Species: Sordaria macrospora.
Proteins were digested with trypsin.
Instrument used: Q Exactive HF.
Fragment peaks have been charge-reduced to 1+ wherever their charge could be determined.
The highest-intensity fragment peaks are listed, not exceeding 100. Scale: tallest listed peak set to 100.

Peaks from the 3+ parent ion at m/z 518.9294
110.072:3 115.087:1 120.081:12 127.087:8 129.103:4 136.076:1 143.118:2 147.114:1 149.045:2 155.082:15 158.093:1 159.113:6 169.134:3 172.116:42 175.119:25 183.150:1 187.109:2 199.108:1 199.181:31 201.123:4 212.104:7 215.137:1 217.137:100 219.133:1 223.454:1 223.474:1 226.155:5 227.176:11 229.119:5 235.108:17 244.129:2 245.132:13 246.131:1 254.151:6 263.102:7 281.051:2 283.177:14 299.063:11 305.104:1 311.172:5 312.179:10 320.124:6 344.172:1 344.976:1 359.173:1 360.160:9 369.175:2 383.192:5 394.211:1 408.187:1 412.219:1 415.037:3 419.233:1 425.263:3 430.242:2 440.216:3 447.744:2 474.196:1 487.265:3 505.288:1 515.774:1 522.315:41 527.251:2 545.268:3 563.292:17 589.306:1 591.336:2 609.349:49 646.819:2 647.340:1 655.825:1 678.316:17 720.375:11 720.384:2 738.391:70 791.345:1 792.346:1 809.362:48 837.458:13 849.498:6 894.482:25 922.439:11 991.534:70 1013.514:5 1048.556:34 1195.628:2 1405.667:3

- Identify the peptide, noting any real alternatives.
  MIDFGPGVESPLHR 0.99

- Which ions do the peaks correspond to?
  175.12 is y1; 312.18 is y2; 425.26 is y3; 522.32 is y4; 609.35 is y5; 738.39 is y6; 837.46 is y7; 419.23 is y7²⁺; 894.48 is y8; 447.74 is y8²⁺; 991.53 is y9; 1048.56 is y10; 1195.63 is y11; 655.83 is y12²⁺; 245.13 is b2; 360.16 is b3; 158.09 is y1-NH3; 505.29 is y4-NH3; 591.34 is y5-H2O; 720.38 is y6-H2O; 487.27 is y9-H2O²⁺; 515.77 is y10-H2O²⁺; 589.31 is y11-H2O²⁺; 646.82 is y12-H2O²⁺; 217.14 is a2; 127.09 is int GP-CO; 155.08 is int GP; 201.12 is int ID-CO; 212.10 is int GPG; 229.12 is int ID; 235.11 is int DF-CO; 254.15 is int PGV; 263.10 is int DF; 311.17 is int GPGV; 320.12 is int DFG; 359.17 is int FGPG; 383.19 is int PGVE; 110.07 is immonium H; 120.08 is immonium F

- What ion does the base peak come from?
  Peak m/z 217.137 -> a2: the first 2 residues (MI), charge 1+, minus CO.

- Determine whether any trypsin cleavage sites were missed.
  None were missed.

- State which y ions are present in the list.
  y1, y2, y3, y4, y5, y6, y7, y8, y9, y10, y11 and y12.

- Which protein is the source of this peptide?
  Uncharacterized protein (SMACR_00524, A0A8S9A2V8), residues 88 to 101 (not unique: other genes encoding it, 1).